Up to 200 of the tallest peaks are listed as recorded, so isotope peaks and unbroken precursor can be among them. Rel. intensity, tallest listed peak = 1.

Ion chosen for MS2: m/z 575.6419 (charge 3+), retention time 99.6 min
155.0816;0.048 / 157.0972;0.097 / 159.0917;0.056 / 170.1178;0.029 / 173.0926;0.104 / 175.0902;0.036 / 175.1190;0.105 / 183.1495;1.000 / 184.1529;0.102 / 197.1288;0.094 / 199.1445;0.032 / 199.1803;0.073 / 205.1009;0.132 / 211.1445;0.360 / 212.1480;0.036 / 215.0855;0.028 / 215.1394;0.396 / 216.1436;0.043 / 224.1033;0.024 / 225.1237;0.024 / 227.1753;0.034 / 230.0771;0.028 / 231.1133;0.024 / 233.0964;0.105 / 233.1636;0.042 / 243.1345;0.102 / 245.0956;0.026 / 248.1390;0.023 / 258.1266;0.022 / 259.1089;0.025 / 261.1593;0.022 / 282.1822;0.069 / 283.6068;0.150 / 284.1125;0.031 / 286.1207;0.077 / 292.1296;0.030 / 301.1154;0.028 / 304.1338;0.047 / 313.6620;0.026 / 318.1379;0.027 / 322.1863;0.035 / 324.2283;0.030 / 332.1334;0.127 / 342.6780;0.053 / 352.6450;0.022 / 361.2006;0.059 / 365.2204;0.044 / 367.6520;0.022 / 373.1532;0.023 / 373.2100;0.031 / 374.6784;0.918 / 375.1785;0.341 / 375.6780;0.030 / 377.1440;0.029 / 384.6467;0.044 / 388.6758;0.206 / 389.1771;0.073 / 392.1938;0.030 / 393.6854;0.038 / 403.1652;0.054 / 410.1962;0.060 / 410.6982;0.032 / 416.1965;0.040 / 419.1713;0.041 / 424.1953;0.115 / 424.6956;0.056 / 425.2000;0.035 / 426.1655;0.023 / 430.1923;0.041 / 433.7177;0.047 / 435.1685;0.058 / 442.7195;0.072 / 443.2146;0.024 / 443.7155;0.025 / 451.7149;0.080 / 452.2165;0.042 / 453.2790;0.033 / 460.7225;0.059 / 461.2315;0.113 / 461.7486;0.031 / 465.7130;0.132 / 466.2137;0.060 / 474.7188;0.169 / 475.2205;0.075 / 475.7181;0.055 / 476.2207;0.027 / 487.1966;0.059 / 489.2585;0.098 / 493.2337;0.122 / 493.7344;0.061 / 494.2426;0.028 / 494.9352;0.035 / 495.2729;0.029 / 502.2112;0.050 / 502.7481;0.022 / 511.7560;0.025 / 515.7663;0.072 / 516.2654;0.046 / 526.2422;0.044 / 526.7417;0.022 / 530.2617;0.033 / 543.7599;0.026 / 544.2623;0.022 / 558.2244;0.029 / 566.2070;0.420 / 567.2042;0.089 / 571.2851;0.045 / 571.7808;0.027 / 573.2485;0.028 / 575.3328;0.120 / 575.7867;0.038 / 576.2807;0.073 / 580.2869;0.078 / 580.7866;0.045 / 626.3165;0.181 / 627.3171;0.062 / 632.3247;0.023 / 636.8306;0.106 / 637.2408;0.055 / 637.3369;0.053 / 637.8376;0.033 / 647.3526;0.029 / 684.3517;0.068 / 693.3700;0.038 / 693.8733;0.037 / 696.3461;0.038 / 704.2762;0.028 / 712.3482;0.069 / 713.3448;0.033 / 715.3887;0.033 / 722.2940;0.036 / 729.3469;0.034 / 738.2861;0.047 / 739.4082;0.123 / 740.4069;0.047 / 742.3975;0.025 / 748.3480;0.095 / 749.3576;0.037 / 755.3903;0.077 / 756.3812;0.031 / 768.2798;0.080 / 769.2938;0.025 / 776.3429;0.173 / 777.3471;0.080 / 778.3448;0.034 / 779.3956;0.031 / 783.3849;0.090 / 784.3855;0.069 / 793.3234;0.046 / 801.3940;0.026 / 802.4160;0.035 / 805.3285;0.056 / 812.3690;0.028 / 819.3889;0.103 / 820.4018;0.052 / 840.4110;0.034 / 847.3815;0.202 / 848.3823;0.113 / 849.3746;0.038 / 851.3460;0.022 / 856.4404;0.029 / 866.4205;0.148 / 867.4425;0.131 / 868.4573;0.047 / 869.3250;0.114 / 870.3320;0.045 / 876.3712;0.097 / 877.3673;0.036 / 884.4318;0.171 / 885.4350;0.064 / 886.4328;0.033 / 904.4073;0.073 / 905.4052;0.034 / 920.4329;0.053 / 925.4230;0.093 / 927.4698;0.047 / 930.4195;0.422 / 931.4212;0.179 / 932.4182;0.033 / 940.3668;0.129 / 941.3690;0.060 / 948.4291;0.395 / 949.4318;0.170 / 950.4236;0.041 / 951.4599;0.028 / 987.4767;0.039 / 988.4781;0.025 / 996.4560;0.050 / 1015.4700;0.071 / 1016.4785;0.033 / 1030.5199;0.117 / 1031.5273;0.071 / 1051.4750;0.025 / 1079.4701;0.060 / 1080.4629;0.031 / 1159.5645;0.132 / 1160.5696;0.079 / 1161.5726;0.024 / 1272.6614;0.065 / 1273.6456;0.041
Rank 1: EIPLIEYQLHQWR
Certainty: firm, 99%
Mods: none
Formula: C81H121N21O21
Monoisotopic mass: 1723.9046 Da
Error: -0.4 ppm
Intensity explained: 16%
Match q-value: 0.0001
Measured neutral mass: 1723.904 Da
Peak identities: 159.09 [imm. W] | 175.12 [y(1)+] | 215.14 [a(2)+] | 216.14 [a(2)+ isotope] | 225.12 [b(2)-H2O+] | 243.13 [b(2)+] | 313.66 [y(4)++] | 361.20 [y(2)+] | 453.28 [b(4)+] | 489.26 [y(3)+] | 494.94 [y(11)+++] | 495.27 [y(11)+++ isotope] | 515.77 [y(7)++] | 516.27 [y(7)++ isotope] | 571.29 [y(8)-H2O++] | 580.29 [y(8)++] | 580.79 [y(8)++ isotope] | 626.32 [y(4)+] | 627.32 [y(4)+ isotope] | 636.83 [y(9)++] | 637.34 [y(9)++ isotope] | 637.84 [y(9)++ 2nd isotope] | 693.37 [y(10)++] | 693.87 [y(10)++ isotope] | 739.41 [y(5)+] | 740.41 [y(5)+ isotope] | 1030.52 [y(7)+] | 1031.53 [y(7)+ isotope] | 1159.56 [y(8)+] | 1160.57 [y(8)+ isotope] | 1161.57 [y(8)+ 2nd isotope] | 1272.66 [y(9)+]

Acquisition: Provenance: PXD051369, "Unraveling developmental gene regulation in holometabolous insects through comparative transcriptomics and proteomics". Organism(s): Bombyx mori. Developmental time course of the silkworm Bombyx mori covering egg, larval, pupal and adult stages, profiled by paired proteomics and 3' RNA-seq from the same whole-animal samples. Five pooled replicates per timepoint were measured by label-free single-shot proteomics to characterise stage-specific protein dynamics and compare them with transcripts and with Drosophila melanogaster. Sample conditions: material: whole animal; time: egg, freshly laid (white); stage: egg. Proteolysis: trypsin. The instrument was Orbitrap Exploris 480, and the fragmentation method was HCD.